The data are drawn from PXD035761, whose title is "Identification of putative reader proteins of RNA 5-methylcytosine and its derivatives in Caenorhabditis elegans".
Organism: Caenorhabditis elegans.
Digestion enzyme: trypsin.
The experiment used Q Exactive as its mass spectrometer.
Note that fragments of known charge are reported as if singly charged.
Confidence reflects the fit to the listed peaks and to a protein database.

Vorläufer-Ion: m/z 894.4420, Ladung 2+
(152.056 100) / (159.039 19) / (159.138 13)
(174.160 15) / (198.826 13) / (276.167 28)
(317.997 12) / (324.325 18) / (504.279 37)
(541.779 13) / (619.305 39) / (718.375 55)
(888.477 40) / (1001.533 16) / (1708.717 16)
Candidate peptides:
- ASEQENQLAVVN[Deamidated]LDTR [0.90]
Formula: C73H122N22O30 | Calculated mass: 1786.8697 Da | Explained intensity: 46% | Precursor neutral mass: 1786.869 Da | Residues whose order the peaks leave open: A1-L8, A9-V10, L13-D14, T15-R16
Annotated peaks:
(152.056 100) (?) / (159.039 19) (?) / (159.138 13) (?)
(174.160 15) (?) / (198.826 13) (?) / (276.167 28) (y2)
(317.997 12) (?) / (324.325 18) (?) / (504.279 37) (y4)
(541.779 13) (?) / (619.305 39) (y5) / (718.375 55) (y6)
(888.477 40) (y8) / (1001.533 16) (?) / (1708.717 16) (?)